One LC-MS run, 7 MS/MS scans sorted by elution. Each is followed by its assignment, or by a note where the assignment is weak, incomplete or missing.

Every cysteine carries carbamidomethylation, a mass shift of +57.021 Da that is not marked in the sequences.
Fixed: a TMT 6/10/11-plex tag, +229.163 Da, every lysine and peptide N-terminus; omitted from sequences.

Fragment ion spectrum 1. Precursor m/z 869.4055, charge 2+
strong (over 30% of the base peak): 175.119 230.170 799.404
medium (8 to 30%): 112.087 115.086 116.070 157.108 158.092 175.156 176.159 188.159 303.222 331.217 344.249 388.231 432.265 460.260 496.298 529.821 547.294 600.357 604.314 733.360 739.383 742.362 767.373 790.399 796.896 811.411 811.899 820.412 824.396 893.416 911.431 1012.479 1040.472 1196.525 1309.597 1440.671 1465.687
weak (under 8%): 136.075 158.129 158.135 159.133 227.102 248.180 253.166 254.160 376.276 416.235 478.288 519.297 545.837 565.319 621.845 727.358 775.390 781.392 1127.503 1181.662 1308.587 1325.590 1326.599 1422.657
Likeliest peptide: TESGYGSESS[Phospho]LRR
Conf.: 90%
Competing matches: TESGYGSES[Phospho]SLRR (5%)
Mods: phosphorylation on S10; Elemental formula: C65[13C]4H114N20[15N]O29P; Explained intensity: 56%; Protein's organism: Homo sapiens; Measured neutral mass: 1736.796 Da
Fragment annotation for the leading candidate:
112.087 R-NH3 immonium
136.075 Y immonium
157.108 y1-H2O+
158.092 y1-NH3+
175.119 y1+
230.170 tag ion
303.222 a1+
331.217 b1+
432.265 a2+
460.260 b2+
519.297 a3+
547.294 b3+
600.357 y5-H3PO4+
604.314 b4+
733.360 b12-H3PO4++
739.383 a5+
767.373 b5+
820.412 precursor-H3PO4++
824.396 b6+
893.416 b7-H2O+
911.431 b7+
1012.479 a8+
1040.472 b8+
1127.503 b9+
1196.525 b10-H3PO4+
1309.597 b11-H3PO4+

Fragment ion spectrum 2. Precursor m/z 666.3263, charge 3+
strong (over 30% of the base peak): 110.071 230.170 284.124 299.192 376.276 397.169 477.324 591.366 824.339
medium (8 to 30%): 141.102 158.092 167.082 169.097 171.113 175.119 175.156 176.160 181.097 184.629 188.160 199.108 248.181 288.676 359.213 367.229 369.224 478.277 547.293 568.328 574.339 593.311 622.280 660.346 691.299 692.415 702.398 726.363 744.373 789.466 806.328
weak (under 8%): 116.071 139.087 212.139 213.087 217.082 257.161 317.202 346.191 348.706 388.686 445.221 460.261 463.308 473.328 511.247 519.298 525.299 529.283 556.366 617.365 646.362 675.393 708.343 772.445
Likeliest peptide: S[Phospho]PQSDPADTPTNTK
Conf.: 99%
Competing matches: none
Mods: phosphorylation on S1; Elemental formula: C75[13C]8H136N19[15N]2O33P; Explained intensity: 47%; Protein's organism: Homo sapiens; Measured neutral mass: 1995.957 Da
Fragment annotation:
230.170 tag ion
284.124 internal DPA
376.276 y1+
397.169 b1+
477.324 y2+
574.339 y3-NH3+
591.366 y3+
622.280 b3+
675.393 y4-NH3+
691.299 b4-H2O+
692.415 y4+
726.363 b5-H3PO4+
772.445 y5-NH3+
789.466 y5+
806.328 b5-H2O+
824.339 b5+

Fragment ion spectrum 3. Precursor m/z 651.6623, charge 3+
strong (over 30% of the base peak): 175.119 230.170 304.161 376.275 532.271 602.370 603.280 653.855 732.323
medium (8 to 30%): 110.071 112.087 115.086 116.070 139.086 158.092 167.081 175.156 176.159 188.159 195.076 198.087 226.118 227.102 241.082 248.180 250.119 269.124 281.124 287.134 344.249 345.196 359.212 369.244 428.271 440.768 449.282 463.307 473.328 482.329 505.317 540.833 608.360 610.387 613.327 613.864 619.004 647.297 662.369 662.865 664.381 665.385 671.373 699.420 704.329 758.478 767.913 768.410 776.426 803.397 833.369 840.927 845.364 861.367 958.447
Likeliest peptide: RLQNRIS[Phospho]EDVEER
Conf.: 99%
Competing matches: none
Mods: phosphorylation on S7; Elemental formula: C74[13C]4H135N25[15N]O30P; Explained intensity: 39%; Protein's organism: Homo sapiens; Measured neutral mass: 1951.965 Da
Fragment annotation:
112.087 R-NH3 immonium
158.092 y1-NH3+
175.119 y1+
230.170 tag ion
287.134 y2-NH3+
304.161 y2+
440.768 b5-NH3++
449.282 b5++
482.329 b2-NH3+
532.271 y4+
610.387 b3-NH3+
619.004 precursor-H3PO4+++
647.297 y5+
662.369 b9-H3PO4++
662.865 b9-H3PO4++ 13C
776.426 b11-H3PO4++
845.364 y7-H3PO4+
958.447 y8-H3PO4+

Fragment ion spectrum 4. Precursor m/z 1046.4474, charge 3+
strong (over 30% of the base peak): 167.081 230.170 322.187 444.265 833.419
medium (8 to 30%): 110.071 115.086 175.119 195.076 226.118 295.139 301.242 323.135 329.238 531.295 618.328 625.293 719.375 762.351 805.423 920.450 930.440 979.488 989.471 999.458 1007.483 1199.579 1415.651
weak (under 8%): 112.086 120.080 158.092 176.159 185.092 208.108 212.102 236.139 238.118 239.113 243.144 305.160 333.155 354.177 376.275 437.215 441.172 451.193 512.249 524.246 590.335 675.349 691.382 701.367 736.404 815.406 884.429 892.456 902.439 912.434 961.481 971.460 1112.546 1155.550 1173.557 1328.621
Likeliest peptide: VDSSTNSSPS[Phospho]PQQSESLS[Phospho]PAHTSDFR
Conf.: 95%
Competing matches: none
Mods: phosphorylation on S10 and phosphorylation on S18; Elemental formula: C120[13C]4H196N35[15N]O55P2; Explained intensity: 83%; Protein's organism: Homo sapiens; Measured neutral mass: 3136.320 Da
Fragment annotation:
110.071 H immonium
112.086 R-NH3 immonium
120.080 F immonium
158.092 y1-NH3+
167.081 internal SP-H2O
175.119 y1+
185.092 internal SP
226.118 internal PQ
230.170 tag ion
239.113 internal HT
301.242 a1+
305.160 y2-NH3+
322.187 y2+
329.238 b1+
354.177 internal PQQ
437.215 y3+
441.172 internal HTSD
444.265 b2+
524.246 y4+
531.295 b3+
590.335 a4+
618.328 b4+
625.293 y5+
691.382 a5+
701.367 b5-H2O+
719.375 b5+
762.351 y6+
805.423 a6+
815.406 b6-H2O+
833.419 b6+
892.456 a7+
902.439 b7-H2O+
912.434 y8-H2O+
920.450 b7+
930.440 y8+
979.488 a8+
989.471 b8-H2O+
999.458 y9-H3PO4+
1007.483 b8+
1112.546 y10-H3PO4+
1173.557 b10-H3PO4+
1199.579 y11-H3PO4+
1328.621 y12-H3PO4+
1415.651 y13-H3PO4+

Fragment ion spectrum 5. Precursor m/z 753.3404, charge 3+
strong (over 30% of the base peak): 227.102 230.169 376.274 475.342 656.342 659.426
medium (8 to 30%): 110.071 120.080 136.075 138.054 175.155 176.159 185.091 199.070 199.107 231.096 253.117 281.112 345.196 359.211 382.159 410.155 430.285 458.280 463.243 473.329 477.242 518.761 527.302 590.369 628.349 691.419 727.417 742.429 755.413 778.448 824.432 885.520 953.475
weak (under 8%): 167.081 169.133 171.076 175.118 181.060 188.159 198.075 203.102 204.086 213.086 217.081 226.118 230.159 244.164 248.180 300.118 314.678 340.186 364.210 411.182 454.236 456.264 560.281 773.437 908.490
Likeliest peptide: DLS[Phospho]EVS[Phospho]ETTESTDVK
Conf.: 45%
Competing matches: DLS[Phospho]EVSET[Phospho]TESTDVK (35%); DLS[Phospho]EVSETT[Phospho]ESTDVK (20%)
Protein's organism: Homo sapiens; Measured neutral mass: 2256.999 Da
Fragment annotation for the leading candidate:
230.169 tag ion
345.196 b1+
376.274 y1+
430.285 a2+
458.280 b2+
475.342 y2+
527.302 b3-H3PO4+
590.369 y3+
656.342 b4-H3PO4+
691.419 y4+
755.413 b5-H3PO4+
778.448 y5+

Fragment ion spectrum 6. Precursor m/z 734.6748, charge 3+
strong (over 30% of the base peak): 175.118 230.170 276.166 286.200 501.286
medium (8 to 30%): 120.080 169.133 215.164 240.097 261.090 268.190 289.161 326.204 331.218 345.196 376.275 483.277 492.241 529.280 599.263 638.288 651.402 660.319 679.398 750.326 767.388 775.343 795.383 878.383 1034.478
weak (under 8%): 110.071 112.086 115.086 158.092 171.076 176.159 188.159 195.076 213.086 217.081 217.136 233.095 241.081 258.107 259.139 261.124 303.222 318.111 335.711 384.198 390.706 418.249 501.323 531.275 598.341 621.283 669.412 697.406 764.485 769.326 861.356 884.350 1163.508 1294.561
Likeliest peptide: TST[Phospho]PVIMEGVQEETDTR
Conf.: 95%
Competing matches: none
Mods: phosphorylation on T3; Elemental formula: C85[13C]4H150N22[15N]O37PS; Explained intensity: 52%; Protein's organism: Homo sapiens; Measured neutral mass: 2201.003 Da
Fragment annotation:
112.086 R-NH3 immonium
158.092 y1-NH3+
175.118 y1+
217.081 internal TD
230.170 tag ion
233.095 internal ME-CO
240.097 internal QE-H2O
258.107 internal QE
259.139 y2-NH3+
261.090 internal ME
276.166 y2+
303.222 a1+
318.111 internal MEG
331.218 b1+
418.249 b2+
492.241 y4+
501.286 b3-H3PO4+
598.341 b4-H3PO4+
599.263 b3+
621.283 y5+
697.406 b5-H3PO4+
750.326 y6+
767.388 a5+
795.383 b5+
861.356 y7-NH3+
878.383 y7+
1034.478 y9+
1163.508 y10+
1294.561 y11+

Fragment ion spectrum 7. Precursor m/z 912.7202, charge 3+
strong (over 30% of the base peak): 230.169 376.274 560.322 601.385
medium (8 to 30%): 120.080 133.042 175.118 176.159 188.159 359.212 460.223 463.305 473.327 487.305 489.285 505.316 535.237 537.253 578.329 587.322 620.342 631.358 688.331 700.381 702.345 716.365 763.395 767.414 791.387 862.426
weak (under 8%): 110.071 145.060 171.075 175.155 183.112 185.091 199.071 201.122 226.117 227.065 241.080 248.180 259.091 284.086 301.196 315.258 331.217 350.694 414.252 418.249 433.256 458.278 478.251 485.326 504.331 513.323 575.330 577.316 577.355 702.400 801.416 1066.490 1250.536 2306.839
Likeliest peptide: TSAAACAVT[Phospho]DLSDDS[Phospho]DFDEK
Conf.: 50%
Competing matches: TSAAACAVTDLS[Phospho]DDS[Phospho]DFDEK (25%); TSAAACAVT[Phospho]DLS[Phospho]DDSDFDEK (20%)
Protein's organism: Homo sapiens; Measured neutral mass: 2735.139 Da
Fragment annotation for the leading candidate:
120.080 F immonium
133.042 C(cam) immonium
230.169 tag ion
331.217 b1+
376.274 y1+
418.249 b2+
487.305 y2-H2O+
489.285 b3+
505.316 y2+
560.322 b4+
620.342 y3+
631.358 b5+
763.395 a6+
767.414 y4+
791.387 b6+
862.426 b7+
1066.490 y7-H3PO4+

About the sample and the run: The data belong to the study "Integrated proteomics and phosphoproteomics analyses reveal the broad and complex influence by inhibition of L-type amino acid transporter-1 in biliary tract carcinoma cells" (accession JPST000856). Species sampled: Homo sapiens. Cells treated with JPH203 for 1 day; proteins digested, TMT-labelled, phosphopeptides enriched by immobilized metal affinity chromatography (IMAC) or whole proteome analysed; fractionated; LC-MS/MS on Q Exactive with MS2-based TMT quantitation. Experimental condition: strain: KKU-100; material: biliary tract cancer cells; extract: IMAC phosphopeptide enrichment. Protease: trypsin. Data acquired on Q Exactive.